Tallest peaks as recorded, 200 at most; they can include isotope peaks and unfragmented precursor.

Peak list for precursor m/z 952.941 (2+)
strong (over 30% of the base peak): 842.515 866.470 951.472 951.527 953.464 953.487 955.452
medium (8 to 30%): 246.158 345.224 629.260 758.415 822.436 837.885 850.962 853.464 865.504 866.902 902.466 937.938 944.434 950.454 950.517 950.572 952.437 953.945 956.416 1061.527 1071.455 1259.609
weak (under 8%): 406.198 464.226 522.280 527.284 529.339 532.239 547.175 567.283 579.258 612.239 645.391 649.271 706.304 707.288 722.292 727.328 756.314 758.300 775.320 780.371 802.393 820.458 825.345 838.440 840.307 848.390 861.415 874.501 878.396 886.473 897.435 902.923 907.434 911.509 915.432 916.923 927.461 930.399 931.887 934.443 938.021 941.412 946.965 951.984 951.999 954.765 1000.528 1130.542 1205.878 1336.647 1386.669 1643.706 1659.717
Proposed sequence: TAMTNQEENQNDALVAR
Probability: 99%
Alternative assignments: none
Calculated mass: 1903.8694 Da
Matched intensity: 12%
Backbone bonds with an ion: 8 of 16
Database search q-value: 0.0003
Labelled peaks: [(944.43, "precursor-NH3++"), (345.22, "y(3)+"), (758.42, "y(7)+"), (246.16, "y(2)+"), (866.90, "y(15)++"), (629.26, "b(6)-H2O+"), (886.47, "y(8)+"), (1000.53, "y(9)+"), (1659.72, "b(15)+"), (529.34, "y(5)+"), (1386.67, "y(12)+"), (758.30, "b(7)-H2O+")]

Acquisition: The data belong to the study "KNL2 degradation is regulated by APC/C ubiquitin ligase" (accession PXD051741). This one is from Arabidopsis thaliana. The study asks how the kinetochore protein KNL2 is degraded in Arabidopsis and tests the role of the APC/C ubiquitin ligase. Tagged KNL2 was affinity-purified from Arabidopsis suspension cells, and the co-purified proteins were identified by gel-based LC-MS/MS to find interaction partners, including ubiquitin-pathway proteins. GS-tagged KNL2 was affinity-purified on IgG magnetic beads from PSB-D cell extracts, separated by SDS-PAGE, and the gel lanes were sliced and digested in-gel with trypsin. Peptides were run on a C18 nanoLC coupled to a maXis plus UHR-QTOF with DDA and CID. Sample details: extract: IgG bead affinity purification, in-gel tryptic digest. Proteolysis: trypsin. The instrument in this experiment was maXis.